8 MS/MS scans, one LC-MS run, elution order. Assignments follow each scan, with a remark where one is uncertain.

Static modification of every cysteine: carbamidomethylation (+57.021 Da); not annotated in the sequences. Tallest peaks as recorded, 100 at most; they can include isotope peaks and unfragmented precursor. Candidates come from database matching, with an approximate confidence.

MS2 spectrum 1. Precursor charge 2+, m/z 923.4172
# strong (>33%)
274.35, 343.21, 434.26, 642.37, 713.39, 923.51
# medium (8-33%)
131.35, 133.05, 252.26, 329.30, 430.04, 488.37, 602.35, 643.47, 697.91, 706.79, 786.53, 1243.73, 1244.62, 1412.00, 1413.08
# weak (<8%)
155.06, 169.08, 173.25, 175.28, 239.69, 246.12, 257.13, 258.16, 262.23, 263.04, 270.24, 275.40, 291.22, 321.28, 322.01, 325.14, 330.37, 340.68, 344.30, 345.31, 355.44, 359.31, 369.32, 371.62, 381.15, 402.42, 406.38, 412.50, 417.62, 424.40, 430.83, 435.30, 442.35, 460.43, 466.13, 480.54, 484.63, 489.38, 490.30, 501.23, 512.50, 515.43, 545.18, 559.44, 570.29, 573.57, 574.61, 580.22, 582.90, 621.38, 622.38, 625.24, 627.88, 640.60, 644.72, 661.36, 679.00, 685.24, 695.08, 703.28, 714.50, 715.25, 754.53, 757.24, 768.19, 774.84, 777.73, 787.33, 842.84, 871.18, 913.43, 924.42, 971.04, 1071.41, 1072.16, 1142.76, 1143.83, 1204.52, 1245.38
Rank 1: LCCPATATQEAPGPESR at M+1 (0.85); or LCCPATATQ[+0.9840]EAPGPESR (0.05)
Mods: only the fixed ones | Explained intensity: 44%
Identified fragments (first sequence): 175.28 y(1), 262.23 y(2), 274.35 b(2), 434.26 b(3), 435.30 b(3) 13C, 488.37 y(4), 489.38 y(4) 13C, 602.35 b(5), 622.38 y(12)++, 642.37 y(6), 643.47 y(6) 13C, 706.79 y(14)++, 713.39 y(7), 714.50 y(7) 13C, 786.53 y(15)++, 1243.73 y(12), 1244.62 y(12) 13C

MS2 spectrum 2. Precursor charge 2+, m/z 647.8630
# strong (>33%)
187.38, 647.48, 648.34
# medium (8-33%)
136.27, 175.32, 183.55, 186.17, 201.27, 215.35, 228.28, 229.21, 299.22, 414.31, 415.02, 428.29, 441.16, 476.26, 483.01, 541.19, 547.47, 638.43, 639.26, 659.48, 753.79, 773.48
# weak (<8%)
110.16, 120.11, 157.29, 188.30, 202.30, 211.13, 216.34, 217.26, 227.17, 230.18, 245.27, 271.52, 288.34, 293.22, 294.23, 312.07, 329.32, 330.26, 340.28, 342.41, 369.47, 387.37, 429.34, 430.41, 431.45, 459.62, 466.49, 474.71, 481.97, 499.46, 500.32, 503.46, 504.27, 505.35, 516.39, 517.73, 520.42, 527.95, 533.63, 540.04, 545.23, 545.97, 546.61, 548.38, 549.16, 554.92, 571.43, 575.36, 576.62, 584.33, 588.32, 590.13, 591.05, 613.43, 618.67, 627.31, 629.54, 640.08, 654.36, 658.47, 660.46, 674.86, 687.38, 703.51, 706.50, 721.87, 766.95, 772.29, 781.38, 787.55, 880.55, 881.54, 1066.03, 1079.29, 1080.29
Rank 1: INADPELLPGVR at M+1 (0.99)
Mods: none | Explained intensity: 12% | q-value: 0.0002 | Source protein: Metabotropic glutamate receptor 6 (Grm6, Q5NCH9) | Taxon: Mus musculus
Identified fragments: 175.32 y(1), 211.13 b(2)-NH3, 228.28 b(2), 299.22 b(3), 414.31 b(4), 428.29 y(4), 429.34 y(4) 13C, 638.43 precursor-H2O++, 654.36 y(6), 880.55 y(8), 881.54 y(8) 13C

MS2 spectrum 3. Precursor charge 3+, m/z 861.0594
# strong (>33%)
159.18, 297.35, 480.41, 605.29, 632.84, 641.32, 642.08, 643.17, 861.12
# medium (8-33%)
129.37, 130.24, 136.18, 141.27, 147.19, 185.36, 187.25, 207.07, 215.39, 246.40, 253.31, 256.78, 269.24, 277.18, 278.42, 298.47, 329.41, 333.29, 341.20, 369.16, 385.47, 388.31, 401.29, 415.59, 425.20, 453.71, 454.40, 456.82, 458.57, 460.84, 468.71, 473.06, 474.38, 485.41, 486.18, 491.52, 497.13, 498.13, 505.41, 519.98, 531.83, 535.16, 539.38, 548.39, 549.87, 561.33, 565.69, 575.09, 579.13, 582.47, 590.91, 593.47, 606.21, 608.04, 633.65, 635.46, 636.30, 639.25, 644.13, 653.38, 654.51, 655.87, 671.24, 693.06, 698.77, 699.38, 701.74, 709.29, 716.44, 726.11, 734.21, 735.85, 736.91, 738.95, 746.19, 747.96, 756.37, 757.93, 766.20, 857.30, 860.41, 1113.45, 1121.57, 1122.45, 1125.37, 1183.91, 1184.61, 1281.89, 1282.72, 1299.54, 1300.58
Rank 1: DHEDSSLQWSNPAQQTLYFGEK at M+1 (0.80); or DHEDSSLQWSN[+0.9840]PAQQTLYFGEK (0.05)
Source protein: Cell adhesion molecule 3 (Cadm3, Q99N28) | Taxon: Mus musculus
Identified fragments (first sequence): 136.18 imm Y, 147.19 y(1), 159.18 imm W, 333.29 y(3), 456.82 b(8)++, 480.41 y(4), 497.13 b(4), 549.87 b(9)++, 641.32 y(11)++, 671.24 b(6), 698.77 b(12)++ or y(12)++, 756.37 y(6), 857.30 y(7), 1113.45 y(9), 1184.61 y(10), 1299.54 b(11), 1300.58 b(11) 13C

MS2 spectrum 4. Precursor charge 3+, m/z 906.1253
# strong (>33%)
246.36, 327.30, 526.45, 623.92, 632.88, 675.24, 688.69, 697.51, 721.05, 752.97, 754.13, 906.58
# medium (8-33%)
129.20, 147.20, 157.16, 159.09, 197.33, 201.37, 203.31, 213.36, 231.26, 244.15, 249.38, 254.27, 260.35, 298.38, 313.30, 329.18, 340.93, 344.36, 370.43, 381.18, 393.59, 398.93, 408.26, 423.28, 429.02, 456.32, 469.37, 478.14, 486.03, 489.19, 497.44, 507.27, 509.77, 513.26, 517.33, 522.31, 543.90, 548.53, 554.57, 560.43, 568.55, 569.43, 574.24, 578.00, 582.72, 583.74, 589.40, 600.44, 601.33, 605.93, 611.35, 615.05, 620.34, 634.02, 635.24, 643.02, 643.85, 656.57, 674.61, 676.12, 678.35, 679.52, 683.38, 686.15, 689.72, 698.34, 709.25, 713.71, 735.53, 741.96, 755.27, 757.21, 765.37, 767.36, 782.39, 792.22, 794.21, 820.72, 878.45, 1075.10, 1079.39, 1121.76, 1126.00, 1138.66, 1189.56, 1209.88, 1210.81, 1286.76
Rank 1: RPPPSSVNTGGITEIMAEGGELEFVK at M+1 (0.55); or RPPPSSVN[+0.9840]TGGITEIMAEGGELEFVK (0.25); or other (0.20)
Identified fragments (first sequence): 129.20 a(1) or y(1)-H2O, 147.20 y(1), 246.36 y(2), 254.27 b(2), 393.59 y(3), 497.44 b(10)++, 522.31 y(4), 623.92 b(13)-H2O++, 632.88 b(13)++, 688.69 b(14)-H2O++, 697.51 b(14)++, 754.13 b(15)++, 878.45 y(8)

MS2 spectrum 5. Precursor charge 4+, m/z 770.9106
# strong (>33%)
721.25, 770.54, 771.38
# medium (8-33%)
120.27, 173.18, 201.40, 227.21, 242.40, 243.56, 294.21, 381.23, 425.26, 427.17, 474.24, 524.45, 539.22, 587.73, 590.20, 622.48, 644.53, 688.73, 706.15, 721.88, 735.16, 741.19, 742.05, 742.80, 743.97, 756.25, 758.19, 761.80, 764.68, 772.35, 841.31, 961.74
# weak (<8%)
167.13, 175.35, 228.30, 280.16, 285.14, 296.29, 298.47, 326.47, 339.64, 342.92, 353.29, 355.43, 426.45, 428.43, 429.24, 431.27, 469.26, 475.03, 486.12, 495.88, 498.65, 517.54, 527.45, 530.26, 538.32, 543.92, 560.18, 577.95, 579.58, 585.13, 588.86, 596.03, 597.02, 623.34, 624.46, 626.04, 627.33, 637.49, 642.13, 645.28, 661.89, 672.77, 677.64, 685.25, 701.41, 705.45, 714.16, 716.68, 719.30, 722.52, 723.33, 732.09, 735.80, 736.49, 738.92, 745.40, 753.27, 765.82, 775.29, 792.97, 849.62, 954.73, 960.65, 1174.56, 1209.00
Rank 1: no reliable match

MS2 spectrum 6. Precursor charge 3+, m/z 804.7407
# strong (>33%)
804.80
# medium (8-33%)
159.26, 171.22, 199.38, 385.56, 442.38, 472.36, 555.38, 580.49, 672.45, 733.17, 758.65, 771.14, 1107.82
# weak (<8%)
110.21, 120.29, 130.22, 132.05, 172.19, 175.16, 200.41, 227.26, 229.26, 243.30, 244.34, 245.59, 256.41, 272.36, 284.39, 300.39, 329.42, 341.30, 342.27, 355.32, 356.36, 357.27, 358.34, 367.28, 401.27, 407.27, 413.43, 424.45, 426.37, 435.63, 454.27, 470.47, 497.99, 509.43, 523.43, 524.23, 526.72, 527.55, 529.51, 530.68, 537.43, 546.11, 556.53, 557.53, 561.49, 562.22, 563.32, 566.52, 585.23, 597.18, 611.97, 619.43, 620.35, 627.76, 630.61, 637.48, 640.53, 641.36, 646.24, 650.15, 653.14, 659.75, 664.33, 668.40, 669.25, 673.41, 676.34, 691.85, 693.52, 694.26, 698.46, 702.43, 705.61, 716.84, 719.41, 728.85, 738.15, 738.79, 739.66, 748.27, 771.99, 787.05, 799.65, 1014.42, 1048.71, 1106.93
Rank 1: TPWGIIEVENLN[+0.9840]HCEFALLR (0.55); or TPWGIIEVEN[+0.9840]LNHCEFALLR (0.35)
Source protein: Neuronal-specific septin-3 (Septin3, Q9Z1S5) | Taxon: Mus musculus
Identified fragments (first sequence): 110.21 imm H, 120.29 imm F, 159.26 imm W, 171.22 a(2), 175.16 y(1), 199.38 b(2), 357.27 a(3), 367.28 b(3)-H2O, 401.27 y(3), 442.38 b(4), 472.36 y(4), 537.43 b(5)-H2O, 555.38 b(5), 556.53 b(5) 13C, 619.43 y(5), 637.48 y(10)++, 668.40 b(6), 694.26 y(11)++, 733.17 y(18)-H2O+++ or y(18)-NH3+++, 748.27 y(6), 1014.42 y(17)++, 1107.82 y(18)++

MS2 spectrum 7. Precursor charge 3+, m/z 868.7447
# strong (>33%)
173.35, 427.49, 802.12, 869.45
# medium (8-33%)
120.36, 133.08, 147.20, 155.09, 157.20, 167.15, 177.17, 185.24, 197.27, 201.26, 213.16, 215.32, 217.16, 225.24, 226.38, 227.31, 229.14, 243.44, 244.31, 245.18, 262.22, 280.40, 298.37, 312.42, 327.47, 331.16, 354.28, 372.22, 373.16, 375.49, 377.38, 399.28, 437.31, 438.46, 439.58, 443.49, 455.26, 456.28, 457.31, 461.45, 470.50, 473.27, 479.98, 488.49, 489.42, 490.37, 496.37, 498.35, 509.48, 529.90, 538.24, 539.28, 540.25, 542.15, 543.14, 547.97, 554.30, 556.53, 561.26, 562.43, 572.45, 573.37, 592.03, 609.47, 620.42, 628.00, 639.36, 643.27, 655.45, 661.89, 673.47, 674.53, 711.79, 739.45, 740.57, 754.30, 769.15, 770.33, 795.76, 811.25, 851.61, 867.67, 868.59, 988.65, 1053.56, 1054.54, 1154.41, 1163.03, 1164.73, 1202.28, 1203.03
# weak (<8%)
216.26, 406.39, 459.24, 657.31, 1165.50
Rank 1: SLPSLEDIDPDVLDSMHSLGCFR at M+1 (0.90)
Mods: only the fixed ones | Explained intensity: 24% | Source protein: Serine/threonine-protein kinase BRSK2 (Brsk2, Q69Z98) | Taxon: Mus musculus
Identified fragments: 120.36 imm F, 157.20 y(1)-H2O, 173.35 a(2), 201.26 b(2), 298.37 b(3), 498.35 b(5), 539.28 y(4), 592.03 b(11)++, 661.89 y(11)++, 739.45 y(6), 740.57 y(6) 13C, 769.15 y(13)++, 802.12 y(21)+++, 1053.56 y(18)++, 1202.28 y(21)++

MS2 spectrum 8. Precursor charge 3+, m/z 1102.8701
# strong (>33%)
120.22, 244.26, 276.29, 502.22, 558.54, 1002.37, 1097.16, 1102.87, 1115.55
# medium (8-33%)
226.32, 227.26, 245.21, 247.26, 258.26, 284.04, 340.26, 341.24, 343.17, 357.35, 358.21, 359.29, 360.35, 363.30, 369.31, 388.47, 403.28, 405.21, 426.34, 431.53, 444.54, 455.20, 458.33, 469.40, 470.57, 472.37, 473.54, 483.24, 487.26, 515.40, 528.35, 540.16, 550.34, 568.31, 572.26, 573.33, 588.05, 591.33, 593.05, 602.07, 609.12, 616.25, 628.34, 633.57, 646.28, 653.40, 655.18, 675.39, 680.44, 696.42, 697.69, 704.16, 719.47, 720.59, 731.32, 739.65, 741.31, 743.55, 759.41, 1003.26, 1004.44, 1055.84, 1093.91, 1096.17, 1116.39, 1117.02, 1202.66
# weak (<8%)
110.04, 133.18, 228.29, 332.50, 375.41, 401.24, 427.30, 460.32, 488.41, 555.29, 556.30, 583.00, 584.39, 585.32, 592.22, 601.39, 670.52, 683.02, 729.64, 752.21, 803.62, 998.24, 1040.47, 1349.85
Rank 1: VFVHGDDLDGFFQEIDENILPADFGGTLPK at M+1 (0.85); or other (0.15)
Mods: none | Explained intensity: 31% | Source protein: Retinaldehyde-binding protein 1 (Rlbp1, Q9Z275) | Taxon: Mus musculus
Identified fragments: 110.04 imm H, 120.22 imm F, 244.26 y(2), 247.26 b(2), 258.26 y(5)++, 340.26 y(3)-NH3, 357.35 y(3), 458.33 y(4), 483.24 b(4), 515.40 y(5), 528.35 b(10)++, 540.16 b(5), 555.29 y(6)-NH3, 558.54 y(11)++, 572.26 y(6), 602.07 b(11)++, 655.18 b(6), 675.39 b(12)++, 719.47 y(7), 720.59 y(7) 13C, 739.65 b(13)++, 1002.37 y(10), 1096.17 b(19)++, 1115.55 y(11), 1116.39 y(11) 13C, 1202.66 b(11)

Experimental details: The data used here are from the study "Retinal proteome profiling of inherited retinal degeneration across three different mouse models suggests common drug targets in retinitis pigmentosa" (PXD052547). organism=Mus musculus. The study profiles the retinal proteome of three inherited retinal degeneration mouse models (rd10, RhoP23H/WT and Rpe65 knockout) against age- and sex-matched wild-type mice to find shared disease pathways and drug targets in retinitis pigmentosa. Cohorts were raised at two institutions and measured in three facilities with data-dependent or data-independent acquisition. The runs here are P23H heterozygous retinas from one data-dependent acquisition cohort. Proteins were subjected to digestion with trypsin. Mass spectrometer Orbitrap Fusion Lumos, fragmentation HCD. Fragment tolerance: 0.5 m/z.